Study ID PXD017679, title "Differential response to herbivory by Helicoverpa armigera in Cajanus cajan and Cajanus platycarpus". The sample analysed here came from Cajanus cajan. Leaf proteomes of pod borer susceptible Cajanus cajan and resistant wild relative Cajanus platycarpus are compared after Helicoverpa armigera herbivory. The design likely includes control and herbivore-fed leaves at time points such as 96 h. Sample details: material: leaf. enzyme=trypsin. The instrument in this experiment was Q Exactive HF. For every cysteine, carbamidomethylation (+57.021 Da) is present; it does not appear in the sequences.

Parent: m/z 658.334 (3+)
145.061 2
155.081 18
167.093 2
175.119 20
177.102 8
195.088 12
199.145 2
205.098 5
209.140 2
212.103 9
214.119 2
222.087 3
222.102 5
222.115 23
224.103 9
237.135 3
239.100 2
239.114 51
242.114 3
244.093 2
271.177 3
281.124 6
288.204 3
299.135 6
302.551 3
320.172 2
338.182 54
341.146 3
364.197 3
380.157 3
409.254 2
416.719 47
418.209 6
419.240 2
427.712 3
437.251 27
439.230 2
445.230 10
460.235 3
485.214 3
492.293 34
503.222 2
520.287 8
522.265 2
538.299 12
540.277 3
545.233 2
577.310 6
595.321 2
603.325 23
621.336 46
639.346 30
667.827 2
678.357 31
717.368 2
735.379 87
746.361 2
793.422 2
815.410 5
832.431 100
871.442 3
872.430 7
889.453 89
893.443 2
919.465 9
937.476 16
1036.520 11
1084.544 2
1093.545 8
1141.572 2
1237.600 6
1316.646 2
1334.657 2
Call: THVVTTPGSGFGPGGEGFIR
How sure: 99%
Lower-ranked matches: none
Monoisotopic mass: 1971.9803 Da
Cleavages seen: 17 of 19
Source protein: Aminotransferase class I/classII large domain-containing protein (KK1_000696, A0A151SIA9)
Taxon: Cajanus cajan
Precursor neutral mass: 1971.980 Da
Order not fixed by the main ion series: T1-H2, G17-F18
Peak identities:
ion	m/z
y1	175.119
y2	288.204
y4	492.293
y5	621.336
y6	678.357
y7	735.379
y8	832.431
y8^2+	416.719
y9	889.453
y9^2+	445.230
y10	1036.520
y11	1093.545
y13	1237.600
y14	1334.657
y14^2+	667.827
b2	239.114
b3	338.182
b4	437.251
b5	538.299
b6	639.346
b8	793.422
b10	937.476
b11	1084.544
b12	1141.572
y2-17	271.177
y5-18	603.325
y7-18	717.368
y8-17	815.410
y9-18	871.442
y9-17	872.430
y14-18	1316.646
b4-18	419.240
b5-18	520.287
b10-18	919.465
b10-18^2+	460.235
a4	409.254
int. GS	145.061
int. PG	155.081
int. GF-28	177.102
int. VV	199.145
int. GF	205.098
int. HV-28	209.140
int. GPG	212.103
int. PGS-18	224.103
int. HV	237.135
int. PGS	242.114
int. GGE	244.093
int. PGSG	299.135
int. PGGE	341.146
int. PGSGFG	503.222
int. PGGEGF	545.233